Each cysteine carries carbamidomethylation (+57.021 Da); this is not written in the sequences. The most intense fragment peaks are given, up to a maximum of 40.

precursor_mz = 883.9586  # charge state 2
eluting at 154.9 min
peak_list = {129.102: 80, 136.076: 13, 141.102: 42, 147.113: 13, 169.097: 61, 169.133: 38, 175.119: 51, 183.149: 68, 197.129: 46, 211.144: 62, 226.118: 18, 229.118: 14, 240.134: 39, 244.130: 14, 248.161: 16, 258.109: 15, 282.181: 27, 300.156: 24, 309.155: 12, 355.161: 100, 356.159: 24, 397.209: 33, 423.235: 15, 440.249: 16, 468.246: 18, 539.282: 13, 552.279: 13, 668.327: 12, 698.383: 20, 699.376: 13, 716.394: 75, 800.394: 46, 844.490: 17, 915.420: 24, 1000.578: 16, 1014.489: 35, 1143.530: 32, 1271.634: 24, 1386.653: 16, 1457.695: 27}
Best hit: VPLADKEVDFTETFR - 0.99
Modifications: none
Formula: C80H123N19O26
Precursor mass error: +7.9 ppm
Matched intensity: 36%
Backbone bonds with an ion: 11 of 14
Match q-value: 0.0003
Precursor neutral mass: 1765.903 Da
Residues the ladder does not order: V1-P2, F10-T11, T13-F14
Labelled peaks:
a2	169.133
y1	175.119
b2	197.129
int. PLA	282.181
int. LAD	300.156
int. PLAD	397.209
y3	423.235
y4	552.279
y6	800.394
y7	915.420
y8	1014.489
y9	1143.530
y10	1271.634
y11	1386.653
y12	1457.695

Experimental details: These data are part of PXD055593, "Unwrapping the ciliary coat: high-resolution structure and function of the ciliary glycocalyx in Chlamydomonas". Origin (species): Chlamydomonas reinhardtii. Conditions of this sample: strain: M32; genotype: wild type; material: isolated cilia. The peptides come from proteins digested with trypsin. MS2 spectra: HCD, acquired on Q Exactive HF.